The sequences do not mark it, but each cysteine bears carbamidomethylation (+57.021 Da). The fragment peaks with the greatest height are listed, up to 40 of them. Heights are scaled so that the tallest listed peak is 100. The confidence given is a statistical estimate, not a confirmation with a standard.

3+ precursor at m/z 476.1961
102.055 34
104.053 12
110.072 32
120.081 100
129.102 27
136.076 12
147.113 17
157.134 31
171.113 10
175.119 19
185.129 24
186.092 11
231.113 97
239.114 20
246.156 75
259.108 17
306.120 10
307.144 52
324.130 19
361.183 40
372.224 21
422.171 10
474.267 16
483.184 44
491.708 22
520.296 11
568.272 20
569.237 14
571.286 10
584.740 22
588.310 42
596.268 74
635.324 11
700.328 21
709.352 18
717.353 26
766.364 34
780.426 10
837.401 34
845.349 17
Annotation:
102.055 imm E
110.072 imm H
120.081 imm F
129.102 y1-H2O
147.113 y1
231.113 a2
259.108 b2
306.120 int. GEH-H2O
307.144 y2
324.130 int. GEH
422.171 y3
491.708 y7^2
569.237 y4
584.740 y9^2
845.349 y6
Rank 1: E[Dehydrated]FGEHFEFDCK (fair, 80%); or EFGE[Dehydrated]HFEFDCK (speculative, 5%)
Positional isomers that this scan does not fully resolve.
Observed mass: 1425.566 Da

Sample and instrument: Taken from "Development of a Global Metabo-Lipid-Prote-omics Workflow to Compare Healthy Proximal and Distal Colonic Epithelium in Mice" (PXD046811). The sample was taken from Mus musculus. Sample details: genotype: wild type; health: healthy. enzyme=trypsin. Mass spectrometer: Q Exactive HF-X. Fragmentation method: HCD.